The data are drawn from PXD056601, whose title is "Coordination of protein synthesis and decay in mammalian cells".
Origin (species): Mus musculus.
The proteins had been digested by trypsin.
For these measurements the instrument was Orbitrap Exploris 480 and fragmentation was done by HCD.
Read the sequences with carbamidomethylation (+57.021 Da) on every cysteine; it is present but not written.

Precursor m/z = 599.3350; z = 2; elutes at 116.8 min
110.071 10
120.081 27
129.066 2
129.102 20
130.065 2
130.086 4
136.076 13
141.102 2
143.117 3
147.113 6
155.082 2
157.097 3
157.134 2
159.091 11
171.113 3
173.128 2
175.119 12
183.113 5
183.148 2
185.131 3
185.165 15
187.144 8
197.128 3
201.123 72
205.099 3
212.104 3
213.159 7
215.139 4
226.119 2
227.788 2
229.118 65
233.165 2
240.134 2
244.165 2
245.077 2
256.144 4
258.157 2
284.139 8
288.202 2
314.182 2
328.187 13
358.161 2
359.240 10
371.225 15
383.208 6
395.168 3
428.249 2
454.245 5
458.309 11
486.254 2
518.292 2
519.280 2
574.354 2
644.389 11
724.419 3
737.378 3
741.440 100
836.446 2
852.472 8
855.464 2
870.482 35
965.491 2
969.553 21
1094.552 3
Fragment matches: internal-VA-CO at 143.117, immonium W at 159.091, internal-VA at 171.113, y1 at 175.119, internal-LV-CO at 185.165, a2 at 201.123, internal-LV at 213.159, b2 at 229.118, internal-PW-CO at 256.144, internal-PW at 284.139, y2 at 288.202, y5-NH3 2+ at 314.182, b3 at 328.187, y3 at 359.240, y6 2+ at 371.225, internal-PWV at 383.208, internal-PWVA at 454.245, y4 at 458.309, y5 at 644.389, y6-NH3 at 724.419, y6 at 741.440, y7-H2O at 852.472, y7 at 870.482, y8 at 969.553
Suggested sequence: DLVEPWVAIR
Est. probability: 99%
Competing matches: none in contention
Intensity explained: 72% | Bond coverage: 8 of 9 | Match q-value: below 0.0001 | Precursor neutral mass: 1196.655 Da